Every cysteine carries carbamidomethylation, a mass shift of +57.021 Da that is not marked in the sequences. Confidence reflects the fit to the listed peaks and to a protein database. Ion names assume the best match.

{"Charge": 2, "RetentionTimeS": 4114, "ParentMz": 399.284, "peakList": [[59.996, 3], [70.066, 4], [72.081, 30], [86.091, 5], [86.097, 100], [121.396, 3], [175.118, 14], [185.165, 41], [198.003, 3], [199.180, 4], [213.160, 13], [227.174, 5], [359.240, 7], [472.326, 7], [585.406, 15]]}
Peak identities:
175.118 y1
359.240 y3
472.326 y4
585.406 y5
213.160 b2
185.165 a2
199.180 int. LL-CO
227.174 int. LL
72.081 immonium V
86.097 immonium L/I
Matches: {"IVLLLAR": "almost certain"}
Mods: none | Elemental formula: C38H72N10O8 | Monoisotopic mass: 796.5535 Da | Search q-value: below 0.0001 | Neutral mass: 796.553 Da | Order not fixed by the main ion series: I1-V2, L5-A6

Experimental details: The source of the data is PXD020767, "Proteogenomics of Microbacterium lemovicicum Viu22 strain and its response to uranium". Sample from Microbacterium sp. LEw-1055. The sample: strain: Viu22. The peptides come from proteins digested with trypsin. What were the spectra measured on? Q Exactive HF.